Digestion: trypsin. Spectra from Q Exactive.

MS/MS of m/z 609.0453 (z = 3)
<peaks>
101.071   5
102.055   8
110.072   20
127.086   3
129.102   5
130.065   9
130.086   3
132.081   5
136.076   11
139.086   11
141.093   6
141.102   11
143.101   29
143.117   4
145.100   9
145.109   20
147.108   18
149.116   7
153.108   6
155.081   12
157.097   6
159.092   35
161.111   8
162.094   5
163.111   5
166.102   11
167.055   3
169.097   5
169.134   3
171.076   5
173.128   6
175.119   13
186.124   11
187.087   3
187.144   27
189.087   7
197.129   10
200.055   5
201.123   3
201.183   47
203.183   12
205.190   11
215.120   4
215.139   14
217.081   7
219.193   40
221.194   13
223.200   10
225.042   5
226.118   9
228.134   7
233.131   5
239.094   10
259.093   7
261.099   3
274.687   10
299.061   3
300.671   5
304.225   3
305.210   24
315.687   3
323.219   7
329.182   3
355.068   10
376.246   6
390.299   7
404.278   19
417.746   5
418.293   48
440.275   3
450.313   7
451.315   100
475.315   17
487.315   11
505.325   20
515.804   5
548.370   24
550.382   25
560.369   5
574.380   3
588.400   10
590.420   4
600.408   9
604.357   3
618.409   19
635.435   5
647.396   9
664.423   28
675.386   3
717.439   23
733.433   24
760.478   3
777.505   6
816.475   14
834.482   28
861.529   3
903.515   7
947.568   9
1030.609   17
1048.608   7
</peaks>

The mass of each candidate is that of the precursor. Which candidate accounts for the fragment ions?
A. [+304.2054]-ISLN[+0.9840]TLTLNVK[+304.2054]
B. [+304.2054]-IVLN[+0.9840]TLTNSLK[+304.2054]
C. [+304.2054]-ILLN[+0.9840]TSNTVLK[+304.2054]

[+304.2054]-ISLN[+0.9840]TLTLNVK[+304.2054], choice A. Match counts for b and y ions: 12 for A, 2 for B and 3 for C.

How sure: very strong
Fragment matches: 305.210 -> whole tag, 329.182 -> int. TLN, 390.299 -> a1, 418.293 -> b1, 451.315 -> y1, 487.315 -> b2-H2O, 505.325 -> b2, 550.382 -> y2, 590.420 -> a3, 604.357 -> y8^2, 618.409 -> b3, 647.396 -> y3-NH3, 664.423 -> y3, 733.433 -> b4, 760.478 -> y4-NH3, 777.505 -> y4, 816.475 -> b5-H2O, 834.482 -> b5, 861.529 -> y5-NH3, 947.568 -> b6, 1030.609 -> b7-H2O, 1048.608 -> b7